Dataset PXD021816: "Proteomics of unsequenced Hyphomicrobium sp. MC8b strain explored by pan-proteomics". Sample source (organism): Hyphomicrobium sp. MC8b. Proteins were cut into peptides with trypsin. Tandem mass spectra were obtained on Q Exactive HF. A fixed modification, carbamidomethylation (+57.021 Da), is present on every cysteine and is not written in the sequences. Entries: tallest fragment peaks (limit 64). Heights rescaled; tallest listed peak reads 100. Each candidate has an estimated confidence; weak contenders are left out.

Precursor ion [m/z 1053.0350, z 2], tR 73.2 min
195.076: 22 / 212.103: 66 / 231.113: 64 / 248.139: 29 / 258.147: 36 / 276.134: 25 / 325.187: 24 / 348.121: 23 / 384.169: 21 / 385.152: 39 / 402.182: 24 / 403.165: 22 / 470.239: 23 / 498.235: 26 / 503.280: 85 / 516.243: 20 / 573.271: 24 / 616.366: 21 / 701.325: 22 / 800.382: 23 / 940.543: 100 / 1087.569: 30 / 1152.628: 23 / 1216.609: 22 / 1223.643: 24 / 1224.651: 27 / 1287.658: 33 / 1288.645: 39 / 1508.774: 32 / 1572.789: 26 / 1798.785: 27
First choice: QFGSIGEVAEM(+15.99)PNLIEVQK
Probability correct: 90%
Mods: oxidation on M11; Molecular formula: C92H149N23O31S; Calculated monoisotopic mass: 2104.0511 Da; Precursor error: +2.1 ppm; Backbone bonds with an ion: 8 of 18; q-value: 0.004; Source protein: DNA-directed RNA polymerase subunit beta (rpoB, N0BCF3); Location: 14-32; Measured neutral mass: 2104.055 Da; Order not shown by the fragments: Q1-F2, G3-I5, G6-V8, P12-L14, E16-K19
Fragment matches:
y4	503.280
y5	616.366
y8	940.543
y9	1087.569
y10	1216.609
y11	1287.658
y14	1572.789
b2	276.134
y2-NH3	258.147
y10-CH4SO	1152.628
b4-H2O	402.182
b4-NH3	403.165
b5-NH3	516.243
b6-NH3	573.271
b7-H2O	701.325
b8-H2O	800.382
a2	248.139
internal-PN	212.103
internal-PNL	325.187
internal-AEM(+15.99)	348.121